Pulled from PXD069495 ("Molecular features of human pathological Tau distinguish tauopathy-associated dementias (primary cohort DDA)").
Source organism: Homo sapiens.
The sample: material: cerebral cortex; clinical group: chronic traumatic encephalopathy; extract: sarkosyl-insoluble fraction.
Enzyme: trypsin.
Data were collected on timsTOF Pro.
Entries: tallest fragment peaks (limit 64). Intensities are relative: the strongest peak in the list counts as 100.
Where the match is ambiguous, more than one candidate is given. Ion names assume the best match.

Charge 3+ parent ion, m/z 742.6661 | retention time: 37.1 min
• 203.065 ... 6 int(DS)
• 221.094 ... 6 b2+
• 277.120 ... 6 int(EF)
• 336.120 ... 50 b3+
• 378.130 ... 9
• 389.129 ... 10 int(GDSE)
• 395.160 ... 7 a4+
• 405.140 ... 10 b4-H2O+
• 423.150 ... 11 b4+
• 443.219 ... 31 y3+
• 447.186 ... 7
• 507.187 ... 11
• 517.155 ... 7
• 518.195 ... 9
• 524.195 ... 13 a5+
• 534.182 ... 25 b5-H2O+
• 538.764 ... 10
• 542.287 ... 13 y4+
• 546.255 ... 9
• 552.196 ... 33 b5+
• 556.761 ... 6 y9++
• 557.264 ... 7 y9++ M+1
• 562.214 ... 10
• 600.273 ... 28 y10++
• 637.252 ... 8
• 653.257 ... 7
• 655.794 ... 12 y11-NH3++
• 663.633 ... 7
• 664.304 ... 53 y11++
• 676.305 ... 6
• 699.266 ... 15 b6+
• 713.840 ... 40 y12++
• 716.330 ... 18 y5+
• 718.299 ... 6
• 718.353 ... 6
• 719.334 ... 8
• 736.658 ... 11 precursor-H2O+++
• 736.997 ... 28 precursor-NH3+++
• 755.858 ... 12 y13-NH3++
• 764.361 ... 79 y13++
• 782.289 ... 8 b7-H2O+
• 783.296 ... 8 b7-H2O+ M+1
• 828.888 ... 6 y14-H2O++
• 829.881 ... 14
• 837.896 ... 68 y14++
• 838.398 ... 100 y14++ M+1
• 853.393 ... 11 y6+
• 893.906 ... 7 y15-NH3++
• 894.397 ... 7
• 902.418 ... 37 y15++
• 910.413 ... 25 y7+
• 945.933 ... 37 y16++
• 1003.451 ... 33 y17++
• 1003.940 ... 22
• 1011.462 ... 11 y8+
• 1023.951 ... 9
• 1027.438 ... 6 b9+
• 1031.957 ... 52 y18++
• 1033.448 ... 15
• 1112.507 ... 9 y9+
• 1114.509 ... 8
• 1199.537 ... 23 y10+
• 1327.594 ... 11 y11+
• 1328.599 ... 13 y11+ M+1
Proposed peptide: YGDSEFTVQSTTGHC[Propionamide]VHMR, probability 0.99
Modifications: propionamide on C15
Theoretical neutral mass: 2224.9630 Da
Precursor mass error: +6.1 ppm
Share of listed intensity explained: 84%
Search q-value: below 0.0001
Taxon: Homo sapiens
Precursor neutral mass: 2224.976 Da
Residues the ladder does not order: H17-R19